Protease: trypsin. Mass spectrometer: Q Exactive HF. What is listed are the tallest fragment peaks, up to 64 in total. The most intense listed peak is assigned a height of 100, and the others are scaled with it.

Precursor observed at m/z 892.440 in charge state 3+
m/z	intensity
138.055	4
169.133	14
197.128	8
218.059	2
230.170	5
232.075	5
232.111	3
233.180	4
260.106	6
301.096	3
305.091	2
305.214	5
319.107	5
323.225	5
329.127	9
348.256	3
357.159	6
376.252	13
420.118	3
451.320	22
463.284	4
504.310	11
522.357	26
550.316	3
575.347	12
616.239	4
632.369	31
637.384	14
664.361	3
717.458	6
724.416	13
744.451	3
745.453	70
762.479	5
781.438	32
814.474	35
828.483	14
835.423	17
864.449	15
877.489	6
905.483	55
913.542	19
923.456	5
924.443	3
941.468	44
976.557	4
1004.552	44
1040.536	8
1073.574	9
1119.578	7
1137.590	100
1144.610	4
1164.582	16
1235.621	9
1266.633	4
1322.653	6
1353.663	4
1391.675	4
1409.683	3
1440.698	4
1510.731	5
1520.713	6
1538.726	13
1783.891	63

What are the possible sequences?
[+304.2071]-AQAGLC[+57.0215]VC[+57.0215]ASSEPVC[+57.0215]GSDAK[+304.2071] (confident)

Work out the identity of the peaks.
- 451.320: y1
- 522.357: y2
- 637.384: y3
- 724.416: y4
- 781.438: y5
- 941.468: y6
- 1040.536: y7
- 1137.590: y8
- 1266.633: y9
- 1353.663: y10
- 1440.698: y11
- 376.252: b1
- 504.310: b2
- 575.347: b3
- 632.369: b4
- 745.453: b5
- 905.483: b6
- 1004.552: b7
- 1164.582: b8
- 1235.621: b9
- 1322.653: b10
- 1409.683: b11
- 1538.726: b12
- 923.456: y6-H2O
- 924.443: y6-NH3
- 1119.578: y8-H2O
- 1391.675: b11-H2O
- 1520.713: b12-H2O
- 348.256: a1
- 717.458: a5
- 877.489: a6
- 976.557: a7
- 1510.731: a12
- 169.133: internal-PV-CO
- 197.128: internal-PV
- 218.059: internal-C[+57.0215]G
- 232.075: internal-C[+57.0215]A
- 232.111: internal-C[+57.0215]V-CO
- 260.106: internal-C[+57.0215]V
- 301.096: internal-C[+57.0215]AS-H2O
- 305.091: internal-C[+57.0215]GS
- 319.107: internal-C[+57.0215]AS
- 357.159: internal-PVC[+57.0215]
- 420.118: internal-C[+57.0215]GSD
- 616.239: internal-PVC[+57.0215]GSD
- 305.214: intact tag

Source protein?
Serine protease HTRA1 (Htra1, Q9QZK5), residues 105 to 124.

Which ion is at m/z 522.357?
m/z: 522.357 | Ion: y2 | Description: the last 2 residues (AK), charge 1+

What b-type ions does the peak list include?
b1, b2, b3, b4, b5, b6, b7, b8, b9, b10, b11 and b12.

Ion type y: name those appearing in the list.
y1, y2, y3, y4, y5, y6, y7, y8, y9, y10 and y11.